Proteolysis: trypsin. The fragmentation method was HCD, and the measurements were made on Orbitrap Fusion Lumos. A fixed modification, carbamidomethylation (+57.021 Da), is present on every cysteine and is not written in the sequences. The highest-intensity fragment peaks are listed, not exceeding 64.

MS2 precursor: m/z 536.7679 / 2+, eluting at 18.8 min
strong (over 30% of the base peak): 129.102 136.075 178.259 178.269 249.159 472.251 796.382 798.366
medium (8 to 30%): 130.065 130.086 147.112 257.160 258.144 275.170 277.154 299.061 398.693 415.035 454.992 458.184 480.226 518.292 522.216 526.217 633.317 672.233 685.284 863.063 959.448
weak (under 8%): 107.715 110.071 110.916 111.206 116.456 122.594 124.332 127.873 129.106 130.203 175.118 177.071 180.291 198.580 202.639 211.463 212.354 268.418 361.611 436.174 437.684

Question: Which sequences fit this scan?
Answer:
  LYYDKDQK (confident, 99%)

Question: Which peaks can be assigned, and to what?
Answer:
y1-H2O 129.102
y1-NH3 130.086
imm(Y) 136.075
y1 147.112
a2 249.159
y2-H2O 257.160
y2-NH3 258.144
y2 275.170
b2 277.154
y6++ 398.693
y7++ 480.226
y4 518.292
int(YDKD) 522.216
y5 633.317
y6 796.382
b6 798.366
y7 959.448

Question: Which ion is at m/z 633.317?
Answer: m/z 633.317 represents y5, namely the last 5 residues (DKDQK), charge 1+.

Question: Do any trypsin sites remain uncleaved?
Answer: 1, namely after K5.

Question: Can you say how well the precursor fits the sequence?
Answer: The mass error is -2.3 ppm, as the calculated m/z is 536.7691.

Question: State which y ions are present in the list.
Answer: y1, y2, y4, y5, y6 and y7.